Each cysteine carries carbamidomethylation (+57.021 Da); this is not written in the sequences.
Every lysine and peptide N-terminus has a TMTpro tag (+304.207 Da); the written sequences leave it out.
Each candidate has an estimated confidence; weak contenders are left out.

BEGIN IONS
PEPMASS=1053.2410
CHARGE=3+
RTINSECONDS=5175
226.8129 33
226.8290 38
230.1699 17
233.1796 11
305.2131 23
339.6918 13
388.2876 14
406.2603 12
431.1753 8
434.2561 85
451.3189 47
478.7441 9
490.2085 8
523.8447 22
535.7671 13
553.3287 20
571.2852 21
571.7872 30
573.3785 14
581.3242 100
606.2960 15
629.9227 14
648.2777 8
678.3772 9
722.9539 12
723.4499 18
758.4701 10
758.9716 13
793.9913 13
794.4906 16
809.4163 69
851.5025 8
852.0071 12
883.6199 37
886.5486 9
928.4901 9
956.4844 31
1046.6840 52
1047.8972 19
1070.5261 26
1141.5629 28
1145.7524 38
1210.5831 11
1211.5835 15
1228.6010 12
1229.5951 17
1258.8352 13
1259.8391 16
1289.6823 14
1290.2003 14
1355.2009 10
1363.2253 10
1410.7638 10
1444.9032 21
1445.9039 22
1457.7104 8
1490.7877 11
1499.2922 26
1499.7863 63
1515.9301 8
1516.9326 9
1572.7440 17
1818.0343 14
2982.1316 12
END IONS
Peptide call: EFPMFNASIDDAAGEIVYKK (confidence 0.65); else EFPMFNASIDDAAGELVYKK (confidence 0.35)
Measured neutral mass: 3156.701 Da
Peak annotations (first sequence): 305.2131: tag ion; 406.2603: a(1); 431.1753: int SIDD; 434.2561: b(1); 451.3189: y(1); 490.2085: int PMFN; 523.8447: y(3)^2; 553.3287: a(2); 573.3785: y(4)^2; 581.3242: b(2); 629.9227: y(5)^2; 648.2777: int PMFNAS; 678.3772: b(3); 722.9539: y(7)^2; 723.4499: y(7)^2 isotope; 758.4701: y(8)^2; 758.9716: y(8)^2 isotope; 793.9913: y(9)^2; 794.4906: y(9)^2 isotope; 809.4163: b(4); 851.5025: y(10)^2; 852.0071: y(10)^2 isotope; 883.6199: y(2); 928.4901: a(5); 956.4844: b(5); 1046.6840: y(3); 1070.5261: b(6); 1141.5629: b(7); 1145.7524: y(4); 1210.5831: b(8)-H2O; 1211.5835: b(8)-H2O isotope; 1228.6010: b(8); 1229.5951: b(8) isotope; 1258.8352: y(5); 1259.8391: y(5) isotope; 1444.9032: y(7); 1445.9039: y(7) isotope; 1515.9301: y(8); 1516.9326: y(8) isotope

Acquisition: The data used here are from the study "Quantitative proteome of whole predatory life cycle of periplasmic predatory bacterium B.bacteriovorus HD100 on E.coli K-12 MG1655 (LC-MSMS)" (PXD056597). Sample species: Bdellovibrio bacteriovorus HD100. The sample: strain: HD100 and K-12 MG1655; material: cell pellet; genotype: wild type; medium: Ca/HEPES buffer. Cleaved with trypsin. Mass spectrometer used: Orbitrap Fusion Lumos.